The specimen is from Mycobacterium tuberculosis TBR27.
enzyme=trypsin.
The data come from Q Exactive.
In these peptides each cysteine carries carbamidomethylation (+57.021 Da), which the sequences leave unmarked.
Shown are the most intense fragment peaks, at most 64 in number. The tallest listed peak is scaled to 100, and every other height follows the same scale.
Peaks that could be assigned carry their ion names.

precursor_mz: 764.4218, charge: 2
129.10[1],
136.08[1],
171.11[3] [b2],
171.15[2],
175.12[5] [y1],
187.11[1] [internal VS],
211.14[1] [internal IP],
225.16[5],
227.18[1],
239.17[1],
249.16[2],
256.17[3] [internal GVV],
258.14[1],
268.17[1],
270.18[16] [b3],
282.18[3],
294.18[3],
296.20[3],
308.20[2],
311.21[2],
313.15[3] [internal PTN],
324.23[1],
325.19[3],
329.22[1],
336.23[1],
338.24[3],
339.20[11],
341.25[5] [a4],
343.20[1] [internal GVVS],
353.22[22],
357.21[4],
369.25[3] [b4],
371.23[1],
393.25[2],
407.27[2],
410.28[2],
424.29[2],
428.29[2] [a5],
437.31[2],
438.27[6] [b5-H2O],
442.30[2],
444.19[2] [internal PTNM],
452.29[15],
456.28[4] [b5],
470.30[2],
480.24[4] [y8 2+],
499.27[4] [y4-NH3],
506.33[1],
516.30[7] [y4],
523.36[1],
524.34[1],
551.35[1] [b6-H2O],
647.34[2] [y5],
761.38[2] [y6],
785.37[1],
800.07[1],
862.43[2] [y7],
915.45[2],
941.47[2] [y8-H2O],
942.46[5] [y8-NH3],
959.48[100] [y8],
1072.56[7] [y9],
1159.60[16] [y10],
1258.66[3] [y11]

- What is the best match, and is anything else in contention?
  LGVVSIPTNMPMIR
How sure: 0.99
Close rivals: none in contention

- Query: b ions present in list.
  b2, b3, b4 and b5.

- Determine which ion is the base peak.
  The peak at m/z 959.48 is y8: the last 8 residues (PTNMPMIR), charge 1+.